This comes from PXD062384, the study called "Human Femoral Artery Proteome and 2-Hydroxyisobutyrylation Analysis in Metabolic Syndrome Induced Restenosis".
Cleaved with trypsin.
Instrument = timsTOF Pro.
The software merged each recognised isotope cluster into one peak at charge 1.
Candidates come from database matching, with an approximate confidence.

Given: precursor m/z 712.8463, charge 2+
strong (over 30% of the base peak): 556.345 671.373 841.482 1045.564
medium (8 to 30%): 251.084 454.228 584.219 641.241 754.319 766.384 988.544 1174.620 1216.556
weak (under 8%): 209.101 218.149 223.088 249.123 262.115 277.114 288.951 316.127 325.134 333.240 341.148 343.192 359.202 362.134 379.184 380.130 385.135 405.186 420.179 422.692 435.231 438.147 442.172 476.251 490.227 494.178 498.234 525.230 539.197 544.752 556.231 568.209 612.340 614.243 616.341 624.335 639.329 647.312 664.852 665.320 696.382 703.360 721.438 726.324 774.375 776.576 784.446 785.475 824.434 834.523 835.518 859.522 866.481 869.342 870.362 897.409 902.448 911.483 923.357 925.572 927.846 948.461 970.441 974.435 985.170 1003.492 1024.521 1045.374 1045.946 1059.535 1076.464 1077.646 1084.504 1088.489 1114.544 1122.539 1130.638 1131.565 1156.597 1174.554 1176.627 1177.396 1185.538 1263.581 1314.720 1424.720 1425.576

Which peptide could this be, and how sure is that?
CFEGFGIDGPAIAK
Certainty: 99%

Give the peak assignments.
y2 218.149
a2 223.088
b2 251.084
int. DGPA 341.148
b3 380.130
y6 556.345
b5 584.219
b6 641.241
y7 671.373
a7 726.324
b7 754.319
y8 784.446
y9 841.482
b8 869.342
y10 988.544
y11 1045.564
b11-H2O 1076.464
y12-H2O 1156.597
y12 1174.620

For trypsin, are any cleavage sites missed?
Missed sites: 0.